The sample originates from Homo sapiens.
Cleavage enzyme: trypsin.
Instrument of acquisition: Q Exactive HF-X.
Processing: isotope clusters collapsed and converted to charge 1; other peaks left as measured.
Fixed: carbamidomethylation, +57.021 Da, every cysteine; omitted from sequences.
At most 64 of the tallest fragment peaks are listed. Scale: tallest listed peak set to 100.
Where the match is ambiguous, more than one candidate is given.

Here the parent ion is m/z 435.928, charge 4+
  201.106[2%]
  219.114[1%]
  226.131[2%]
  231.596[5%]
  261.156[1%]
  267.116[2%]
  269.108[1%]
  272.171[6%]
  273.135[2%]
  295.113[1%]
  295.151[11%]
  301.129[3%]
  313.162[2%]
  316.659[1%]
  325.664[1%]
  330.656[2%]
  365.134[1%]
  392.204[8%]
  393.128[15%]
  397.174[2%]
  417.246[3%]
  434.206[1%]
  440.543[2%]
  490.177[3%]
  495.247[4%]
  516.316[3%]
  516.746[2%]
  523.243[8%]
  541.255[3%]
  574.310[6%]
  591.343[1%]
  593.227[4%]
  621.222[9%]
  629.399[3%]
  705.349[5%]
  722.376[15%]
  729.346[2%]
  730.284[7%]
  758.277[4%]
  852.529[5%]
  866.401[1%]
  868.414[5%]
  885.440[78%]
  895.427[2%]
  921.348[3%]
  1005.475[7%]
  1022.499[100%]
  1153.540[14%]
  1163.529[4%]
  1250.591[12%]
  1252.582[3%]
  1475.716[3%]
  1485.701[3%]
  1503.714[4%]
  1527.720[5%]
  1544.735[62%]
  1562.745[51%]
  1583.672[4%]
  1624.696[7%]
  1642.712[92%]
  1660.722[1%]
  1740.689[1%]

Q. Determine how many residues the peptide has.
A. The peptide has 12 residues.

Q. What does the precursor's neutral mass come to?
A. 1739.683 Da, i.e. (m/z − 1.00728) × 4.

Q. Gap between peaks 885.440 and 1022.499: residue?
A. Gap: 137.059 | Match: histidine (H) | Residue mass: 137.059

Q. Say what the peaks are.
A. [(272.171, "y2"), (722.376, "y5"), (885.440, "y6"), (1022.499, "y7"), (1153.540, "y8"), (1250.591, "y9"), (574.310, "y4-NH3"), (705.349, "y5-NH3"), (868.414, "y6-NH3"), (1005.475, "y7-NH3"), (1475.716, "y11-H3PO4"), (226.131, "b2-H3PO4"), (393.128, "b3-H3PO4"), (490.177, "b4-H3PO4"), (621.222, "b5-H3PO4"), (758.277, "b6-H3PO4"), (921.348, "b7-H3PO4"), (1740.689, "parent"), (267.116, "int(YM-CO)"), (269.108, "int(MH)"), (273.135, "int(HY-CO)"), (295.113, "int(YM)"), (301.129, "int(HY)")]

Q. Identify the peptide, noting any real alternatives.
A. S[Phospho]RS[Phospho]PMHYMYRPR (very strong)

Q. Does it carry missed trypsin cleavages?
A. Yes; the enzyme missed 1, after R2.

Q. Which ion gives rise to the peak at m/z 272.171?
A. The ion y2 accounts for m/z 272.171: the last 2 residues (PR), charge 1+.

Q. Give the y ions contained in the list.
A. y2, y5, y6, y7, y8 and y9.

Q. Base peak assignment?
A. The ion y7 gives the peak at m/z 1022.499; it corresponds to the last 7 residues (HYMYRPR), charge 1+.